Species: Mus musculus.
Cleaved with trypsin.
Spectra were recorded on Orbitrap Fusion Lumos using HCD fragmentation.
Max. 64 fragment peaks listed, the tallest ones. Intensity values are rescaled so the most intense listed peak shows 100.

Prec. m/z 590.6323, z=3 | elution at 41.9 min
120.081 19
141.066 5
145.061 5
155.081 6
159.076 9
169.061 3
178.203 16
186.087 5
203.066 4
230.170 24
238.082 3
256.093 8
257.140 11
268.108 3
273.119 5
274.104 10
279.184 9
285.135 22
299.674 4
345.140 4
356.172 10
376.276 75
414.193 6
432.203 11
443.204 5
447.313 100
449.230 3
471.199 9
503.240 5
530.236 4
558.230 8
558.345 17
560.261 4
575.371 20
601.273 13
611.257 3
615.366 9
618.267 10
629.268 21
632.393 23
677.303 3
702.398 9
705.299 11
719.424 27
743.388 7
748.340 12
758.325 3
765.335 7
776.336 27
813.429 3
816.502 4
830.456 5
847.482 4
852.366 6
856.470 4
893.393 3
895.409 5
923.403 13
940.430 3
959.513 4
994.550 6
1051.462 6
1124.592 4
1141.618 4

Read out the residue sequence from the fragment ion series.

The neutral mass calculated from the precursor m/z 590.6323 and charge 3+ is 1768.875 Da.

y ions read from the C-terminal end; the starting point is water plus a proton (19.018):
y1 376.276: +357.258 = K(+229.16)
y2 447.313: +71.037 = A
y3 575.371: +128.058 = Q
y4 632.393: +57.022 = G
y5 719.424: +87.031 = S
y6 847.482: +128.058 = Q
y7 994.550: +147.068 = F
y8 1141.618: +147.068 = F
Spacing between the final y ion and MH+: 628.26 = a gap, not read here

From a start of one proton (1.007), the b ions read from the N-terminal end:
b2 159.076: +158.069 = a gap (could be A + S, or G + T, in either order)
b3 274.104: +115.028 = D
b4 345.140: +71.036 = A
b6 629.268: +284.128 = a gap (could be F + H, in either order)
b7 776.336: +147.068 = F
b8 923.403: +147.067 = F
b9 1051.462: +128.059 = Q

These steps get as far as [gap 158.069]DA[gap 284.128]FFQSGQAK[TMT6plex], leaving the gaps open.

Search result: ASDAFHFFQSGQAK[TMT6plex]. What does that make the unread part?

158.069 = AS (calculated 158.069)
284.128 = FH (calculated 284.127)
The peptide's calculated mass is 1768.874 Da.

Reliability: very high, 99%
Peak labels:
- 447.31: y2
- 376.28: y1
- 776.34: b7
- 719.42: y5
- 230.17: intact tag
- 632.39: y4
- 285.14: FH internal
- 629.27: b6
- 575.37: y3
- 120.08: F immonium
- 558.35: y3-NH3
- 601.27: a6
- 923.40: b8
- 748.34: a7
- 257.14: FH-CO internal
- 432.20: FHF internal
- 356.17: AFH internal
- 274.10: b3
- 159.08: b2
- 471.20: DAFH internal
- 615.37: y4-NH3
- 702.40: y5-NH3
- 256.09: b3-H2O
- 994.55: y7
- 1051.46: b9
- 895.41: a8
- 830.46: y6-NH3
- 145.06: SG internal
- 273.12: QSG internal
- 503.24: AFHF internal
- 186.09: GQ internal
- 141.07: b2-H2O
- 345.14: b4
- 1141.62: y8
- 203.07: SD internal
- 560.26: HFFQ internal
- 1124.59: y8-NH3
- 847.48: y6
- 611.26: b6-H2O
- 758.33: b7-H2O